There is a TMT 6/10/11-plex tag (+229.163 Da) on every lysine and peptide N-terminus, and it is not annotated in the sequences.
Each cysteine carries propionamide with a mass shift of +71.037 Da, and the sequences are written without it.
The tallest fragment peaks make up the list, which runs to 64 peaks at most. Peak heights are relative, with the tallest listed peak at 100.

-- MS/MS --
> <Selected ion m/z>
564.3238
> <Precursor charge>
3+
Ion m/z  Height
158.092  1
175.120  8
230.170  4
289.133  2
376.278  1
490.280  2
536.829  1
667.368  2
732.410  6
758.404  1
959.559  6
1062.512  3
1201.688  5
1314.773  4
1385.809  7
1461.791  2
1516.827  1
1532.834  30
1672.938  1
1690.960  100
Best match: QKEDLELAMR (prob. 99%)
Molecular formula: C67[13C]8H129N17[15N]2O22S; Intensity explained: 78%; Backbone bonds with an ion: 7 of 9; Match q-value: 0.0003; Source protein: Serine/threonine-protein kinase 10 (Stk10, O55098); Position in protein: 701-710
Annotated peaks: 175.120: y1, 490.280: y4, 732.410: y6, 667.368: y9++, 959.559: b4, 536.829: b5++, 1201.688: b6, 1314.773: b7, 1385.809: b8, 158.092: y1-NH3, 289.133: y2-NH3, 1690.960: prec, 230.170: intact tag

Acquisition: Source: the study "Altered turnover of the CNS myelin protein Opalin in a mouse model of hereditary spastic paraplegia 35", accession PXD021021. The sample material stems from Mus musculus. Myelin purified from brain by sucrose gradient; acetone precipitation, DTT reduction, acrylamide alkylation, trypsin digestion, TMTsixplex labelling, OFFGEL fractionation (12 fractions), StageTip desalting; Easy-nLC C18 60 min gradient, Orbitrap Velos HCD top10. Sample details: material: brain myelin; mixed conditions: wild type and FA2H knockout at 6, 13 and 17 months. Protease: trypsin. The measurements were made on LTQ Orbitrap Velos. Fragment m/z values are singly charged equivalents where a charge could be assigned, and as recorded otherwise.